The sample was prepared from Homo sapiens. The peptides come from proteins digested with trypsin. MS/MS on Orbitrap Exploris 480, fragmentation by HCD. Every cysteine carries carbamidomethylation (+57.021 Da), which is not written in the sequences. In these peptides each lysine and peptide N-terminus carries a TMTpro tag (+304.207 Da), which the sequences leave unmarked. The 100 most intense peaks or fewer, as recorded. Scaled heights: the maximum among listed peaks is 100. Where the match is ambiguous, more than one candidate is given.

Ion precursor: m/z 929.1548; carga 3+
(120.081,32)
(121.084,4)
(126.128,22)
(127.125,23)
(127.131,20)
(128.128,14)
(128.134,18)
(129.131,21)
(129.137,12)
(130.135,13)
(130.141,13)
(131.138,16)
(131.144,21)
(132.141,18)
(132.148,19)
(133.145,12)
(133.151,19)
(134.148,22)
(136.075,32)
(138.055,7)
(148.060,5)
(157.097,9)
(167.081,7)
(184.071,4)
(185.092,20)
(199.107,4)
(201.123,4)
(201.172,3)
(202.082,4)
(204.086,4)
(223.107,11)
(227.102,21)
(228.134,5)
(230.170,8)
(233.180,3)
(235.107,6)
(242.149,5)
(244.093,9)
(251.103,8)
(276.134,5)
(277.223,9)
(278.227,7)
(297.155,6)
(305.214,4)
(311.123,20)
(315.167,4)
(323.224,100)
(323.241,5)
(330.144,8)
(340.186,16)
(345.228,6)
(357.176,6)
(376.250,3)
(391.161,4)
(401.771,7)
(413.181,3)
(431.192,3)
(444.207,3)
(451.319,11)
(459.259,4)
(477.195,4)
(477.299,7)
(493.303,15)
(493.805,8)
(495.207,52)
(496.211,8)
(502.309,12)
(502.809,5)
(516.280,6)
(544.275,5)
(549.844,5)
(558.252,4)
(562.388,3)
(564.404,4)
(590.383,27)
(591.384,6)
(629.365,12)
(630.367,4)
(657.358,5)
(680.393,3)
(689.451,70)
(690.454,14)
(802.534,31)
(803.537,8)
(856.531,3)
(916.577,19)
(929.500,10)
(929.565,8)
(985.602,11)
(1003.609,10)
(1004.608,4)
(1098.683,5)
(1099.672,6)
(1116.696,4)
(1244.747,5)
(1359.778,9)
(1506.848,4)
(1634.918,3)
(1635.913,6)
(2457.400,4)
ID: ATLVLNSLQDFQPELFGLPSYE, probability 99%
Mods: only the fixed ones
Calculated monoisotopic mass: 2784.4547 Da
Precursor mass error: -4.3 ppm
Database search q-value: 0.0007
Organism: Homo sapiens
Neutral mass: 2784.443 Da
Residues whose order the peaks leave open: P13-L18, P19-S20
Peak labels: 120.08 imm(F) | 121.08 imm(F) isotope | 126.13 tag reporter | 127.13 tag reporter | 127.13 tag reporter | 128.13 tag reporter | 128.13 tag reporter | 129.13 tag reporter | 129.14 tag reporter | 130.14 tag reporter | 130.14 tag reporter | 131.14 tag reporter | 131.14 tag reporter | 132.14 tag reporter | 132.15 tag reporter | 133.15 tag reporter | 133.15 tag reporter | 134.15 tag reporter | 136.08 imm(Y) | 148.06 y(1) | 157.10 int. PS-CO | 167.08 int. PS-H2O | 184.07 int. NS-H2O | 185.09 int. PS | 199.11 int. PE-CO | 201.12 int. SL | 202.08 int. NS | 223.11 int. SY-CO | 227.10 int. PE | 228.13 int. LN | 242.15 int. LQ | 244.09 int. QD | 251.10 int. SY | 276.13 int. FQ | 297.16 int. LNS-H2O | 305.21 whole tag | 311.12 y(2) | 315.17 int. LNS | 340.19 int. PEL | 357.18 int. LQD | 376.25 b(1) | 391.16 int. QDF | 444.21 int. SLQD | 477.20 y(4)-H2O | 477.30 b(2) | 495.21 y(4) | 496.21 y(4) isotope | 544.28 int. PELFG | 562.39 a(3) | 590.38 b(3) | 591.38 b(3) isotope | 657.36 int. PELFGL | 689.45 b(4) | 690.45 b(4) isotope | 802.53 b(5) | 803.54 b(5) isotope | 916.58 b(6) | 985.60 b(7)-H2O | 1003.61 b(7) | 1004.61 b(7) isotope | 1098.68 b(8)-H2O | 1099.67 b(8)-NH3 | 1116.70 b(8) | 1244.75 b(9) | 1359.78 b(10) | 1506.85 b(11) | 1634.92 b(12) | 1635.91 b(12) isotope